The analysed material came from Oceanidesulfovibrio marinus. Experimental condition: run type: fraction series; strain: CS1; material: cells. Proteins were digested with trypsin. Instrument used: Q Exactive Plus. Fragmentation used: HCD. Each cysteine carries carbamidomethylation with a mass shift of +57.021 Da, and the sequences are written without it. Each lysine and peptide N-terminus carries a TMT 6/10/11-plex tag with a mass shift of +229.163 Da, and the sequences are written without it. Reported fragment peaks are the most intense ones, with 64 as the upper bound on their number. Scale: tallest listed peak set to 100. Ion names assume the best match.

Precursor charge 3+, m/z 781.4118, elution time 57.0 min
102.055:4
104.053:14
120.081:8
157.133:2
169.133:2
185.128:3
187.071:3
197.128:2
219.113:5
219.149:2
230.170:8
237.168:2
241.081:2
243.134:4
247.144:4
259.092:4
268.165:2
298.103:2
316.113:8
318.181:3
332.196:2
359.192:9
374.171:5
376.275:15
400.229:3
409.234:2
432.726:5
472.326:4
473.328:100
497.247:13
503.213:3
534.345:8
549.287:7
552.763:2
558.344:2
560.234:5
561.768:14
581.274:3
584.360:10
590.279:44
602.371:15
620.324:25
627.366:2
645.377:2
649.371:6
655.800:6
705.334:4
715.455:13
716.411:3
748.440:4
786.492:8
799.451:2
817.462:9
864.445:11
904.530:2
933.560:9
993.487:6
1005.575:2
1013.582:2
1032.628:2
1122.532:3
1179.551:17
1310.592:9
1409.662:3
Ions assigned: y1 +K 376.28; y2 +P 473.33; y2 2+ 237.17; y3 +E 602.37; y4 +L 715.46; y5 +A 786.49; y6 +F 933.56; y7 +V 1032.63; b3 +GFD 549.29; b4 +A 620.32; b6 +PF 864.45; b7 +E 993.49; b8 +E 1122.53; b9 +G 1179.55; b10 +M 1310.59; b11 +V 1409.66; y3-H2O 584.36; int AL-CO 157.13; int AL 185.13; int DA 187.07; int FA 219.11; int VF-CO 219.15; int EE-H2O 241.08; int LE 243.13; int VF 247.14; int EE 259.09; int EEG-H2O 298.10; int EEG 316.11; int VFA 318.18; int FAL 332.20; int PFE 374.17; int PFEE 503.21; int PFEEG 560.23; E immonium 102.06; M immonium 104.05; F immonium 120.08; whole tag 230.17
Proposed sequence: GFDAPFEEGMVFALEPK (confidence 0.99)
Elemental formula: C104[13C]8H166N20[15N]2O30S; Monoisotopic mass: 2341.2070 Da; Explained intensity: 69%; Cleavages seen: 13 of 16; Order not fixed by the main ion series: G1-D3, P5-F6